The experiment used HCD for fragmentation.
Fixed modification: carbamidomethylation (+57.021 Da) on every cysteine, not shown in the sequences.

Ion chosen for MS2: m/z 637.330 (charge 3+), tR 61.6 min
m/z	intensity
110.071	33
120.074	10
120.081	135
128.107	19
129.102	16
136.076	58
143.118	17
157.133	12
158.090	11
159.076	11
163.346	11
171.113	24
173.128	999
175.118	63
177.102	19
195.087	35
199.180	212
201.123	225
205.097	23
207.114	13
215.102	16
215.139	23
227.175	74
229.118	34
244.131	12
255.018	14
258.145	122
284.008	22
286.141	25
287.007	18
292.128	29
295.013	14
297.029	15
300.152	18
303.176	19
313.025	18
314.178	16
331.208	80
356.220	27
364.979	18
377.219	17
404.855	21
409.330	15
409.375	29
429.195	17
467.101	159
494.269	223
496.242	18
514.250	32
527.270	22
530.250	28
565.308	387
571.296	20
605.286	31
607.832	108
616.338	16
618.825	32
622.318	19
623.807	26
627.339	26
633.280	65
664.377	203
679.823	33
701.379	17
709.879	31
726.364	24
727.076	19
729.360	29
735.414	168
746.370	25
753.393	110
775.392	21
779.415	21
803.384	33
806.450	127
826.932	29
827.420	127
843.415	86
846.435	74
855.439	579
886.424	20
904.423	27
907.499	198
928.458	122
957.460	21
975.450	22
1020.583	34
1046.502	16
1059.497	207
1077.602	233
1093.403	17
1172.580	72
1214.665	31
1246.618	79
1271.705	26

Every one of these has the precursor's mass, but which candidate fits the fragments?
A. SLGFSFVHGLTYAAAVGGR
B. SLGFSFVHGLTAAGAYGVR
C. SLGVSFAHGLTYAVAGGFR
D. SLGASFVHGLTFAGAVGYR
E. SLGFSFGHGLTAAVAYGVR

Result: E, SLGFSFGHGLTAAVAYGVR. b and y ion matches: 9 for A, 12 for B, 5 for C, 8 for D and 20 for E.

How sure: 90%
Peak assignments: immonium H (110.07) | immonium F (120.08) | immonium Y (136.08) | internal LG-CO (143.12) | y1-NH3 (158.09) | internal LG (171.11) | a2 (173.13) | y1 (175.12) | internal GF-CO (177.10) | internal GH (195.09) | b2 (201.12) | internal GF (205.10) | internal LT (215.14) | b3 (258.15) | internal GFS (292.13) | y3-NH3 (314.18) | y3 (331.21) | y4 (494.27) | y5 (565.31) | y12^2 (607.83) | b13^2 (623.81) | y13-H2O^2 (627.34) | y6 (664.38) | y14^2 (709.88) | y7 (735.41) | y15^2 (753.39) | y8 (806.45) | y16^2 (826.93) | y17-H2O^2 (846.44) | y17^2 (855.44) | y9 (907.50) | y10 (1020.58) | y11 (1077.60) | y12 (1214.67) | b13 (1246.62)